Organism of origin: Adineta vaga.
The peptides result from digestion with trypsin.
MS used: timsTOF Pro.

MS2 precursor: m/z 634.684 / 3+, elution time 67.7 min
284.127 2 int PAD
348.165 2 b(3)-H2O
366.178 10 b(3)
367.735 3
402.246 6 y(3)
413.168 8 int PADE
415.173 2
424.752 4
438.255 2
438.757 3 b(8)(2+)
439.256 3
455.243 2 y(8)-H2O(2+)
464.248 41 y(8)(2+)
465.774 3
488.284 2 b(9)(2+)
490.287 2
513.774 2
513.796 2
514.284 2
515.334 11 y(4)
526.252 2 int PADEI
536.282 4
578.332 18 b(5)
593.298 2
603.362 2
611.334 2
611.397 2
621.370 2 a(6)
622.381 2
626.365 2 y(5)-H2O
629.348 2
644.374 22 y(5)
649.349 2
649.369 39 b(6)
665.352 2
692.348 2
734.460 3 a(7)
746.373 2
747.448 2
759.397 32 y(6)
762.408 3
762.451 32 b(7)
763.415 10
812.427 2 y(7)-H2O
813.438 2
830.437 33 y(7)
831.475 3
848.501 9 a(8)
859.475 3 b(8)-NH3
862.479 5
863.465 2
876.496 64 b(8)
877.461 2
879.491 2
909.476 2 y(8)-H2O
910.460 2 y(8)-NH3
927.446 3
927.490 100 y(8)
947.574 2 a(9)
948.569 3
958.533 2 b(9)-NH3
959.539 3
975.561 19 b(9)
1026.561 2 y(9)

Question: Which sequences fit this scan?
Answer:
- IDHVIALNVPADEIINR	0.99

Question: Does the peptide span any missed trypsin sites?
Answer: Zero missed sites.

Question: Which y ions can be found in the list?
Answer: y3, y4, y5, y6, y7, y8 and y9.

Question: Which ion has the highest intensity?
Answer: m/z 927.490: y(8), the last 8 residues (PADEIINR), charge 1+.

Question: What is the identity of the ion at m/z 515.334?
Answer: The peak at m/z 515.334 is y(4): the last 4 residues (IINR), charge 1+.